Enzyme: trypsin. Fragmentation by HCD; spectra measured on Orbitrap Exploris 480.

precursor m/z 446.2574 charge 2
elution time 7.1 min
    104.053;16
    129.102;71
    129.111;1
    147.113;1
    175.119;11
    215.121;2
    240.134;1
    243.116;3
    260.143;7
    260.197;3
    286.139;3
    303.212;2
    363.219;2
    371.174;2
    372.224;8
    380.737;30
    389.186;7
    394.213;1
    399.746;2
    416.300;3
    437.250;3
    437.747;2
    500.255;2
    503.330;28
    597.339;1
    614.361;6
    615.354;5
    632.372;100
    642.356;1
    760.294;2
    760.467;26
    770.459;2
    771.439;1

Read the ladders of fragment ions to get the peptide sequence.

The precursor at m/z 446.2574, charge 2+, has a neutral mass of 890.500 Da.

The y series goes from the C-terminus, and its starting value is water plus a proton (19.018):
y1 175.119: +156.101 = R
y2 303.212: +128.093 = K
y3 416.300: +113.088 = L/I
y4 503.330: +87.030 = S
y5 632.372: +129.042 = E
y6 760.467: +128.095 = K
From the end of the y ladder to the whole peptide (MH+): 131.04 = M

Here is the b series, read from the N-terminus and starting from a proton (1.007):
b2 260.143: +259.136 = a gap that could be K + M
b3 389.186: +129.043 = E

We match the spectrum to MKESLKR, calculated mass 890.501 Da. These steps cannot tell L from I.

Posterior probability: 0.99
Assigned peaks: 104.053 is M immonium; 175.119 is y1; 243.116 is b2-NH3; 260.143 is b2; 303.212 is y2; 371.174 is b3-H2O; 372.224 is y6-NH3++; 380.737 is y6++; 389.186 is b3; 416.300 is y3; 437.250 is parent-H2O++; 437.747 is parent-NH3++; 503.330 is y4; 614.361 is y5-H2O; 632.372 is y5; 760.467 is y6